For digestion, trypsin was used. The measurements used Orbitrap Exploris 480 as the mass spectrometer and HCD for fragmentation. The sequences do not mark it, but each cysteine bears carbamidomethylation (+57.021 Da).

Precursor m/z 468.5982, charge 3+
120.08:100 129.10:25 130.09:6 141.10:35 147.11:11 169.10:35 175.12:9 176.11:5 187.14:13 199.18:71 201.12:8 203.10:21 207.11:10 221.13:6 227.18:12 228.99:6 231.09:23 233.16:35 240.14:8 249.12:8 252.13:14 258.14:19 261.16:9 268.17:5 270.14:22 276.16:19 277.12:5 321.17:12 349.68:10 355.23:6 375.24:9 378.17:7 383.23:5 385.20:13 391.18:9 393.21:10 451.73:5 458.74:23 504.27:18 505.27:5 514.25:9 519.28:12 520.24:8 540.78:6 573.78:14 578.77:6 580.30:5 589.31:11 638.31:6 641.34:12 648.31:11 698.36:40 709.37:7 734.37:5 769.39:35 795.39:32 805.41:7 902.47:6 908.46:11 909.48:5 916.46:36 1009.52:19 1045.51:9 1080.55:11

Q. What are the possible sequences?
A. LLPATIFEKDEK - very high

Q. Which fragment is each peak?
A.
147.11: y1 +K
276.16: y2 +E
391.18: y3 +D
519.28: y4 +K
648.31: y5 +E
795.39: y6 +F
1009.52: y8 +TI
505.27: y8++
1080.55: y9 +A
540.78: y9++
589.31: y10++ +P
393.21: y10+++
227.18: b2 +LL
129.10: y1-H2O
130.09: y1-NH3
258.14: y2-H2O
580.30: y10-H2O++
199.18: a2
252.13: int PAT-H2O
270.14: int PAT
383.23: int LPAT
520.24: int FEKD
120.08: immonium F
Further peaks fit a co-eluting peptide: LFTEFAGHELSR (3+), giving y1 175.12, b2 261.16, y3 375.24, y4 504.27, y5 641.34, y6 698.36, y7 769.39, y8 916.46, y9 1045.51